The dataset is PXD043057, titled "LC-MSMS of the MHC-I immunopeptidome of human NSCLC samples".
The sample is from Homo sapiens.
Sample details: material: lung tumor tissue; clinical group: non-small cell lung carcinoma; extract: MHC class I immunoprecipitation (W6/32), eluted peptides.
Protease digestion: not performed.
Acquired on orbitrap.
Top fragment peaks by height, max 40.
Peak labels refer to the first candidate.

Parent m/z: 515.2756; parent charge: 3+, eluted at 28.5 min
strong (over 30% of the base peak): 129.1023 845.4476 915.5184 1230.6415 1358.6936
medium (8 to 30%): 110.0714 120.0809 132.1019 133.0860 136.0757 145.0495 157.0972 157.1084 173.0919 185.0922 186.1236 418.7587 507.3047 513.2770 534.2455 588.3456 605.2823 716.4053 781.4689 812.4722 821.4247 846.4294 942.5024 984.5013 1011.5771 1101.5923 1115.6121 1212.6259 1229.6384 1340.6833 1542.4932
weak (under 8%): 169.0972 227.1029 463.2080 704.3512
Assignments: 463.2080 y4 | 534.2455 y5 | 605.2823 y6 | 704.3512 y7 | 846.4294 y9 | 1115.6121 y11 | 1358.6936 y13 | 186.1236 b2 | 1212.6259 y12-NH3 | 1340.6833 y13-H2O | 169.0972 b2-NH3 | 513.2770 int(ENIR)
First choice: GKENIRAAVAAGCRQ
Reliability: 0.99
Modified residues: none
Precursor mass error: +0.1 ppm
Bonds covered: 7 of 14
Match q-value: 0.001
Taxon: Homo sapiens
Measured neutral mass: 1542.805 Da
Residues whose order the peaks leave open: G1-K2, E3-N4, I5-R6, G12-Q15